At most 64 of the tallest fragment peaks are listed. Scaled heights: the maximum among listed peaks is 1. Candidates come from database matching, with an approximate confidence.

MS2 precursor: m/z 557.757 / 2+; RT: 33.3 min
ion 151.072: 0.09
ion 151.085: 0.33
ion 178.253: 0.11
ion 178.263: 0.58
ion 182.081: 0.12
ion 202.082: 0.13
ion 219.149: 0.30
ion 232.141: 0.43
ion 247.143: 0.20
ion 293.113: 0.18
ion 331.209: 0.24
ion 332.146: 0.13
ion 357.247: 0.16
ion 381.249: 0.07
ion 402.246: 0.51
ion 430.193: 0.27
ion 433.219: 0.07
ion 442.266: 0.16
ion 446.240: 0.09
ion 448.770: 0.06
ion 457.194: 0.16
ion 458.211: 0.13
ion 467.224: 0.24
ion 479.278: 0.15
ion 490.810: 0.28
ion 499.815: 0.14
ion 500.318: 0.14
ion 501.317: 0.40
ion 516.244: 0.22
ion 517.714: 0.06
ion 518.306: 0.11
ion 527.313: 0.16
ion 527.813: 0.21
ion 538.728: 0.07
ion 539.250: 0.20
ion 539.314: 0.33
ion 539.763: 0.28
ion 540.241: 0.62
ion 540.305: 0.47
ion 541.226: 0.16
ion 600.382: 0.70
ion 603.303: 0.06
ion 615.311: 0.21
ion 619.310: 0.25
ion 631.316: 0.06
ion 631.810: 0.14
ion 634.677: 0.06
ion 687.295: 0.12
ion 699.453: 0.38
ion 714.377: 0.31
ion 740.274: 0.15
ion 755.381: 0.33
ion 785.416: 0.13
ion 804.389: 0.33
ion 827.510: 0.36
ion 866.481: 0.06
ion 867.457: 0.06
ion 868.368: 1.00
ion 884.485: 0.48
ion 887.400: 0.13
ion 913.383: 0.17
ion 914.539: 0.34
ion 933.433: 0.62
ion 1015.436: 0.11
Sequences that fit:
* VFKEDGQEY, 99%
PTMs: none; Theoretical neutral mass: 1113.4979 Da; Intensity explained: 25%; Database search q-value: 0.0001; Precursor neutral mass: 1113.499 Da; Order not shown by the fragments: E4-D5, G6-Q7
Peak annotations:
182.081: y1
740.274: y6
868.368: y7
1015.436: y8
247.143: b2
619.310: b5
804.389: b7
933.433: b8
467.224: b8^2
293.113: y2-H2O
458.211: b8-H2O^2
219.149: a2
430.193: int KEDG

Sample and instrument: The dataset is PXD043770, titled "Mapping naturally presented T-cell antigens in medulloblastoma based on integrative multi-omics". Species of origin: Homo sapiens. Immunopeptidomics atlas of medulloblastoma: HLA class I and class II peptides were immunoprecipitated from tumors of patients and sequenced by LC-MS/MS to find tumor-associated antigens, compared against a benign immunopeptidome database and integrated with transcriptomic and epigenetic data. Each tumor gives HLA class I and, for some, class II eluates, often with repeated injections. Experimental condition: material: brain tumor tissue; clinical group: medulloblastoma; extract: HLA class I immunoprecipitation (W6/32). Enzyme field: none; sample not digested. Data were collected with CID fragmentation on Orbitrap Fusion Lumos.